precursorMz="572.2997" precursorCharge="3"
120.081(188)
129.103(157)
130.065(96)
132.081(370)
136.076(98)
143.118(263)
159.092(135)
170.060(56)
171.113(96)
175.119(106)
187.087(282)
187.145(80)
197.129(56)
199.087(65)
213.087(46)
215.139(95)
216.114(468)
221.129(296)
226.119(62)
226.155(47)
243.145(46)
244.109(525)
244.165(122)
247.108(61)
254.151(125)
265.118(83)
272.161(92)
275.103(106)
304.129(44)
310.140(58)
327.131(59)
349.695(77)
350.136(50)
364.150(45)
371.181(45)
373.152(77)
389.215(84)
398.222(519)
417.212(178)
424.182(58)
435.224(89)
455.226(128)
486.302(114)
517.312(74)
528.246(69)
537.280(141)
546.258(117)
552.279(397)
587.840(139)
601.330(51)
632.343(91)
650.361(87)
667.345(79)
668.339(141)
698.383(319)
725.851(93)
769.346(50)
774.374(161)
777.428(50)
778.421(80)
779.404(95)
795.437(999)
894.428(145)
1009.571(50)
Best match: GWEYGITIPPDNKPK
How sure: 0.99
Also possible: nothing close
Chemical formula: C80H119N19O23
Error: +2.7 ppm
Share of listed intensity explained: 62%
Source protein: Myoferlin (Myof, Q69ZN7)
Protein's organism: Mus musculus
Observed mass: 1713.877 Da
Stretches of unproven order: G1-W2, Y4-I6, T7-I8, N12-K13, P14-K15
Ions assigned: y1-H2O = 129.10, Imm-Y = 136.08, int. GI-CO = 143.12, Imm-W = 159.09, int. GI = 171.11, int. IT-CO = 187.15, int. IT-H2O = 197.13, int. PD = 213.09, int. IT = 215.14, a2 = 216.11, y2-H2O = 226.16, int. NK = 243.15, b2 = 244.11, y2 = 244.17, int. GIT-H2O = 254.15, int. GIT = 272.16, int. PPD = 310.14, int. PDN = 327.13, y6++ = 349.70, int. EYG = 350.14, b3 = 373.15, y7-H2O++ = 389.22, y7++ = 398.22, int. PPDN = 424.18, int. YGIT = 435.22, int. PDNK = 455.23, y4 = 486.30, int. PPDNK = 552.28, y5 = 601.33, y6 = 698.38, y7-H2O = 777.43, y7-NH3 = 778.42, y7 = 795.44, y9 = 1009.57

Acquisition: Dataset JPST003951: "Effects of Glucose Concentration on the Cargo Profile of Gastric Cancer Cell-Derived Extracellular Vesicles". Sample from Mus musculus. Conditions of this sample: strain: GAN-KP gastric cancer cells; material: extracellular vesicles from conditioned medium. Digestion enzyme: trypsin. Spectra from Q Exactive.